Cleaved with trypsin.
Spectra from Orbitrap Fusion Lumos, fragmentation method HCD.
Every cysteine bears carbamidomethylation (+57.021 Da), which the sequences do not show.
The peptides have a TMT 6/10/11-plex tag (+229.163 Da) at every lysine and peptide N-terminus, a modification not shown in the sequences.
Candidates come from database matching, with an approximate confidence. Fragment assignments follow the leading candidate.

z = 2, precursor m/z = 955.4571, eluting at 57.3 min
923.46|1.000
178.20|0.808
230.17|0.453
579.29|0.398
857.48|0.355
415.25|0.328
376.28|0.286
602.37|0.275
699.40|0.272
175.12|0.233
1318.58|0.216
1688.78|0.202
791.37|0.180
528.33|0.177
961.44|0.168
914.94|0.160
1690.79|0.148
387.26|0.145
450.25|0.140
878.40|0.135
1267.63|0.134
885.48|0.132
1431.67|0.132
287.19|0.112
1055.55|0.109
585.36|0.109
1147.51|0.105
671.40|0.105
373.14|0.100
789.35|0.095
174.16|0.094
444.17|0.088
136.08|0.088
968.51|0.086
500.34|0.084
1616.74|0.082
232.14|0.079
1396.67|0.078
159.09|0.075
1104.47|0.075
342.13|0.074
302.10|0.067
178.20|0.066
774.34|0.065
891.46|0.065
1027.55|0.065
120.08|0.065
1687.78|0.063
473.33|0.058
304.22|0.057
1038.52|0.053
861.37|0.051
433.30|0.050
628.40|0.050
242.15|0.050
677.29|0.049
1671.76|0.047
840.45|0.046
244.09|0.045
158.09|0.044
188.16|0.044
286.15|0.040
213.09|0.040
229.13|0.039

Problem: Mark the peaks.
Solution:
120.08,Imm-F
158.09,y1-NH3+
159.09,Imm-W
175.12,y1+
230.17,whole tag
286.15,y2-NH3+
287.19,b1+
342.13,internal PDE
387.26,a2+
415.25,b2+
450.25,y3+
500.34,a3+
528.33,b3+
579.29,y4+
585.36,b4+
671.40,a5+
677.29,y5-NH3+
699.40,b5+
774.34,y6-NH3+
791.37,y6+
857.48,a6+
861.37,y7-NH3+
878.40,y7+
885.48,b6+
923.46,prec-CH4SO++
961.44,y8-CH4SO+
968.51,b7-CH4SO+
1055.55,b8-CH4SO+
1147.51,y9-CH4SO+
1267.63,b10-CH4SO+
1318.58,y11-CH4SO+
1396.67,b11-CH4SO+
1431.67,y12-CH4SO+

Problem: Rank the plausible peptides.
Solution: {"GQLGNWM(ox)SPDEFQR": 0.99}

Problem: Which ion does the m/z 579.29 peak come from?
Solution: The identity of the m/z 579.29 peak is y4+: the last 4 residues (EFQR), charge 1+.

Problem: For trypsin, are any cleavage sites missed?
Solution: Count: 0.

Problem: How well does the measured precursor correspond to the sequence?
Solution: Error +0.3 ppm vs. calculated m/z 955.4568.

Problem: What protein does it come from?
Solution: Phosphoenolpyruvate carboxykinase [GTP], mitochondrial (Pck2, Q8BH04), residues 129 to 142.